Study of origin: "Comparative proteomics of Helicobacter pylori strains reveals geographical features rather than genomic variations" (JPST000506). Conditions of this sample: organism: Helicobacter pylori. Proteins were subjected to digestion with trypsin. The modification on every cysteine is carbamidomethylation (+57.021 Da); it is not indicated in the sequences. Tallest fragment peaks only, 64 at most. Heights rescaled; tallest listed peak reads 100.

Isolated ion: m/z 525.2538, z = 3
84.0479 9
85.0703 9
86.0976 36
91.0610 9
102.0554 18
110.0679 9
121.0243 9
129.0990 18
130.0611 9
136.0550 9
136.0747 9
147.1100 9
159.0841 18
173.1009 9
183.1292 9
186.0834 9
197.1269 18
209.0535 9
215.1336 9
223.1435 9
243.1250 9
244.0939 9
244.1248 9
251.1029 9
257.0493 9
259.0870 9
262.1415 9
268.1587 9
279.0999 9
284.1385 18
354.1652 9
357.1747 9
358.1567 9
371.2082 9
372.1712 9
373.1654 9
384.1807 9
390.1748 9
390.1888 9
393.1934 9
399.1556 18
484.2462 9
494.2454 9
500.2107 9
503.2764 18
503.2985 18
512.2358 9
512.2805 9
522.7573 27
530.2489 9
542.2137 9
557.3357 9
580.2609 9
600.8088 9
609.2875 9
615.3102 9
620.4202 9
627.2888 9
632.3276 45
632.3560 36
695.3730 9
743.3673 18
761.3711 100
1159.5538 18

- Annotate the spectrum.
  147.11 y1 +K
262.14 y2 +D
503.28 y4 +IQ
632.33 y5 +E
761.37 y6 +E
522.76 y8++ +PW
580.26 y9++ +D
530.25 b5
627.29 b6 +P
244.12 y2-H2O
373.17 y3-NH3
615.31 y5-NH3
743.37 y6-H2O
512.24 b5-H2O
609.29 b6-H2O
86.10 L/I immonium
102.06 E immonium

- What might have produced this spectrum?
  ATIEDPWEEIQDK (confidence 0.99)

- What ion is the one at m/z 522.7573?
  At m/z 522.7573 the ion is y8++, which denotes the last 8 residues (PWEEIQDK), charge 2+.

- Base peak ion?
  Identity of m/z 761.3711: y6 - the last 6 residues (EEIQDK), charge 1+.

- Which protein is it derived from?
  Small ribosomal subunit protein bS1 (rpsA, P56008, Helicobacter pylori), residues 273 to 285.